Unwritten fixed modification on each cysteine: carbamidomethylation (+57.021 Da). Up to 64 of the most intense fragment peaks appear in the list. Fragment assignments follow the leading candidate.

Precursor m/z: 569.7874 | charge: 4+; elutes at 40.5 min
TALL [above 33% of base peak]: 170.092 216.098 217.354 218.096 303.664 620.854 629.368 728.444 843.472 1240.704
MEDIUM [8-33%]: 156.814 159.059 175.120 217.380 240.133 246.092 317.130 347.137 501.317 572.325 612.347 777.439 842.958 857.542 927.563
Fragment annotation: y(1) +R 175.120, y(4) +QVV 501.317, y(5) +Q 629.368, y(6) +V 728.444, y(8) +AK 927.563, y(10)^2 +SE 572.325, y(11) +P 1240.704, y(11)^2 620.854, y(14)^2 +GQK 777.439, y(15)^2 +M 842.958, b(2) +NM 246.092, y(5)-17 612.347, a(2) 218.096, internal-SQ 216.098, internal-QMG 317.130, internal-MSQ 347.137
Proposed sequence: NMMSQMGQKPSEAKVQQVVR
Posterior probability: 99%
Lower-ranked matches: none close
Elemental formula: C93H162N30O30S3 | Mass error: -1.3 ppm | Intensity explained: 69% | Backbone bonds with an ion: 10 of 19 | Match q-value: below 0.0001 | Protein's organism: Streptococcus mutans | Observed mass: 2275.120 Da

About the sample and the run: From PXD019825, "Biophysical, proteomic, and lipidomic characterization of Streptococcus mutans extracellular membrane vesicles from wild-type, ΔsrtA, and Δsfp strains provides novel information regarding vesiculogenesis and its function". The sample derives from Streptococcus mutans serotype C. Sample conditions: material: cytoplasmic membrane; medium: Terleckyj defined medium; genotype: wild type. Protease used: trypsin. Mass spectrometer used: Q Exactive HF.